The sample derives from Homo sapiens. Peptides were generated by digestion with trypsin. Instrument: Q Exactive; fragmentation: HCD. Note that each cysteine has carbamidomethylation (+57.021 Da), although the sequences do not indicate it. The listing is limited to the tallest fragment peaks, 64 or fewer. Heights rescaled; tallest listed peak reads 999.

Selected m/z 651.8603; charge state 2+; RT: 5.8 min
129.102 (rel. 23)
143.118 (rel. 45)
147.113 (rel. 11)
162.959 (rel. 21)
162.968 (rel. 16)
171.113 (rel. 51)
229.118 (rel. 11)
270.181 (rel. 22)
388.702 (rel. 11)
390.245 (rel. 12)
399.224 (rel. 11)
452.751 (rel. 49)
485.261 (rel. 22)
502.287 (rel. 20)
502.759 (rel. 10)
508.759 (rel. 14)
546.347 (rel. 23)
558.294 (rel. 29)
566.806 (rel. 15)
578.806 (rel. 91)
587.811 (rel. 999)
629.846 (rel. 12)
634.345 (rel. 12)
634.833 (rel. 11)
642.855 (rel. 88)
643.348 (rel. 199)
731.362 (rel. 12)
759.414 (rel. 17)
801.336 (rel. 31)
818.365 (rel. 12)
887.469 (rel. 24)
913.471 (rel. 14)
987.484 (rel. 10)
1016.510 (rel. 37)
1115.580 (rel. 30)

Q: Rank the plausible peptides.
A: AVVEQTERSRK
Confidence: confident, 99%

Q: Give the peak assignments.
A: 129.102 -> y1-H2O | 143.118 -> a2 | 147.113 -> y1 | 171.113 -> b2 | 270.181 -> b3 | 390.245 -> y3 | 399.224 -> b4 | 452.751 -> y7^2 | 508.759 -> y8-NH3^2 | 546.347 -> y4 | 558.294 -> y9-NH3^2 | 566.806 -> y9^2 | 578.806 -> b10^2 | 642.855 -> p-H2O^2 | 643.348 -> p-NH3^2 | 759.414 -> y6-NH3 | 887.469 -> y7-NH3 | 913.471 -> b8 | 1016.510 -> y8-NH3 | 1115.580 -> y9-NH3

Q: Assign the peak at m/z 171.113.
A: The peak at m/z 171.113 is assigned to b2, which represents the first 2 residues (AV), charge 1+.

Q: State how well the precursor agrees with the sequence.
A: Expected m/z 651.8599; deviation +0.7 ppm.

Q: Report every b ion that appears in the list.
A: b2, b3, b4, b8 and b10.

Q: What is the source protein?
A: Myosin-6 (MYH6, P13533), residues 1692 to 1702; it is shared, with other genes numbering 1.